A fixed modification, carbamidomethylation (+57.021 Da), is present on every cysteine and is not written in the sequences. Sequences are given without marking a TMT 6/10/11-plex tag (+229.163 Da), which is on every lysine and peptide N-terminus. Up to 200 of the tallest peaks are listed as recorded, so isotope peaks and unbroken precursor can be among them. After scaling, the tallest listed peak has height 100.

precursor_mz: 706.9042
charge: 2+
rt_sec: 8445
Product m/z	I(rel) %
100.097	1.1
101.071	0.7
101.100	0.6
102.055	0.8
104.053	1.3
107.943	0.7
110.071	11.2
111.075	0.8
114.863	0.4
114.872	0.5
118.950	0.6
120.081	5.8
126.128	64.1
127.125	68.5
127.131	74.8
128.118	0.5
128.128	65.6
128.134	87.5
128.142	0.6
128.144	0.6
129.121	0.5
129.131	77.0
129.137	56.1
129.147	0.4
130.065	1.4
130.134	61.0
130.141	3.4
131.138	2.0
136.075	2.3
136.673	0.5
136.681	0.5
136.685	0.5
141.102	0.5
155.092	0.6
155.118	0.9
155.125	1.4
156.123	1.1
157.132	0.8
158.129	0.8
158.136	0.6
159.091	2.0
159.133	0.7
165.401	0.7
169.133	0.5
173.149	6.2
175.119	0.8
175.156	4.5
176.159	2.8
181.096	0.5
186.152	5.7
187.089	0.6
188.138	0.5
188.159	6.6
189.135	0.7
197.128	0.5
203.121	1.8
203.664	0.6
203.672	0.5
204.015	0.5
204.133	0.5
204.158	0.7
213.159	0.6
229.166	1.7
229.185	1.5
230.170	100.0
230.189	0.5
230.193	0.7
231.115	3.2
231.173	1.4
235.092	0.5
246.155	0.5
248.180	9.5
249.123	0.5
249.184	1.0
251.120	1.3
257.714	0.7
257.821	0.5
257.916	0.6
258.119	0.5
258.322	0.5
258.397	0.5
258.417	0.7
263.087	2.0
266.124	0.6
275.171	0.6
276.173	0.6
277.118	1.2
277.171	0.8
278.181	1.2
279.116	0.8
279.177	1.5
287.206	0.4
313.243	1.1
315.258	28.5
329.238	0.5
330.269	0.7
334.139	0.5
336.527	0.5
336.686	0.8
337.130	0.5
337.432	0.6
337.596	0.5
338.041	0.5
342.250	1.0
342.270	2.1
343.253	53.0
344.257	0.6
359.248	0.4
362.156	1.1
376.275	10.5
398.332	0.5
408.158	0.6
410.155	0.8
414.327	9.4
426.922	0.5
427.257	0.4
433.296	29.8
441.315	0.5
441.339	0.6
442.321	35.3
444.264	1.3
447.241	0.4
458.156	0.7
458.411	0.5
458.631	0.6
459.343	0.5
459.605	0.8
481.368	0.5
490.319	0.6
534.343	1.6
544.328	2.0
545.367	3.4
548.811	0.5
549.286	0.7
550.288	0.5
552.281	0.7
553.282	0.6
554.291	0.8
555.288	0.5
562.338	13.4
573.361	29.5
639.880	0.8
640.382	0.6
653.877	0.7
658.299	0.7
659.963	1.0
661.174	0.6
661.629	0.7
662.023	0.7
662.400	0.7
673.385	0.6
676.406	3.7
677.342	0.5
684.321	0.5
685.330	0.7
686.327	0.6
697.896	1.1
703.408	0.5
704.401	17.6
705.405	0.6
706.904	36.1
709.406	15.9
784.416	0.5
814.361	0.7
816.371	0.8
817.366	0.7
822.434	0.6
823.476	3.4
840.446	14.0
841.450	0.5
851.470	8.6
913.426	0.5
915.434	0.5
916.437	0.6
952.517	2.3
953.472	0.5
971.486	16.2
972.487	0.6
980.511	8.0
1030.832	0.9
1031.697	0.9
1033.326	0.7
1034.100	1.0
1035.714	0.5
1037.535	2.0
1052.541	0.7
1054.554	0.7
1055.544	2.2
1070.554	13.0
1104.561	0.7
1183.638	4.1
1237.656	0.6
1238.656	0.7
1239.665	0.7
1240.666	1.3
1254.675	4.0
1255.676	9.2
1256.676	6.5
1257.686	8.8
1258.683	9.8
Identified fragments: 376.275 (y1 +K), 433.296 (y2 +G), 562.338 (y3 +E), 709.406 (y4 +F), 840.446 (y5 +M), 971.486 (y6 +M), 1070.554 (y7 +V), 343.253 (b1 +L), 442.321 (b2 +V), 573.361 (b3 +M), 704.401 (b4 +M), 851.470 (b5 +F), 980.511 (b6 +E), 1037.535 (b7 +G), 359.248 (y1-NH3), 544.328 (y3-H2O), 822.434 (y5-H2O), 953.472 (y6-H2O), 1052.541 (y7-H2O), 315.258 (a1), 414.327 (a2), 545.367 (a3), 676.406 (a4), 823.476 (a5), 952.517 (a6), 697.896 (p-H2O++), 706.904 (p++), 203.121 (VM-CO internal), 231.115 (VM internal), 235.092 (MM-CO internal), 249.123 (FE-CO internal), 251.120 (MF-CO internal), 263.087 (MM internal), 277.118 (FE internal), 279.116 (MF internal), 334.139 (FEG internal), 362.156 (VMM internal), 408.158 (MFE internal), 410.155 (MMF internal), 102.055 (immonium E), 104.053 (immonium M), 120.081 (immonium F), 230.170 (tag ion), 126.128 (reporter ion), 127.125 (reporter ion), 127.131 (reporter ion), 128.128 (reporter ion), 128.134 (reporter ion), 128.142 (reporter ion), 129.131 (reporter ion), 129.137 (reporter ion), 130.134 (reporter ion), 130.141 (reporter ion), 131.138 (reporter ion), 344.257 (b1 iso1), 705.405 (b4 iso1), 841.450 (y5 iso1), 972.487 (y6 iso1)
Best candidate: LVMMFEGK
Conf.: confident
Modifications: only the fixed ones | Chemical formula: C59[13C]8H111N11[15N]2O15S2 | Explained intensity: 85% | Measured neutral mass: 1411.794 Da

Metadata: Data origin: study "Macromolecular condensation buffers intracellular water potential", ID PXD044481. The sample derives from Mus musculus. Sample details: material: primary lung fibroblasts; tmt channels: control, hypoosmotic, hyperosmotic, low temperature, high temperature (duplicates) mixed in one run. Enzymatic digestion was performed using trypsin. Run on Q Exactive, fragmented with HCD.